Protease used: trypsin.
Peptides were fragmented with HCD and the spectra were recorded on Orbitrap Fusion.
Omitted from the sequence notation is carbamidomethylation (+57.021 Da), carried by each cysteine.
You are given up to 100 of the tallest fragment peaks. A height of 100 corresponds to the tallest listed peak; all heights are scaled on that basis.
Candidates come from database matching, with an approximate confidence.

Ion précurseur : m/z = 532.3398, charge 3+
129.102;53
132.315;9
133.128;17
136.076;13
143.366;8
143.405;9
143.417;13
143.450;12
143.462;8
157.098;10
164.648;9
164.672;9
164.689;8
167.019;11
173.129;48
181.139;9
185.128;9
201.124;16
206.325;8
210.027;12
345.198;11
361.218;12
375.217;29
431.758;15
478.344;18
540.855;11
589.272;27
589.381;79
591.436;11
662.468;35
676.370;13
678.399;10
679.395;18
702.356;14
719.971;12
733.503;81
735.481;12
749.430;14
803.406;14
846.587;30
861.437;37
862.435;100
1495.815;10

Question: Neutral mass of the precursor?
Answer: It is 1593.998 Da, since (m/z − 1.00728) × 3 gives that value.

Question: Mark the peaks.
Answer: y1 +R[+6.0201] = 181.139, y4 +ILA = 478.344, y5 +L = 591.436, y6 +A = 662.468, y7 +A = 733.503, y8 +L = 846.587, y10²⁺ +PH = 540.855, y11²⁺ +P = 589.381, y13²⁺ +EK[+4.0251] = 719.971, b2 +GV = 157.098, b7 = 749.430, b7²⁺ = 375.217, b8²⁺ +L = 431.758, b4-NH3²⁺ = 201.124, a2 = 129.102, LA internal = 185.128

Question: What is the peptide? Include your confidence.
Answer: GVEK[+4.0251]PPHLAALILAR[+6.0201]
ID confidence: 0.99

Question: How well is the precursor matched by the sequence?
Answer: Calc. m/z 532.3394, error +0.7 ppm.

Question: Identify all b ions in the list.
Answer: b2, b7 and b8.

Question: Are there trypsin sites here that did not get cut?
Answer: No missed sites.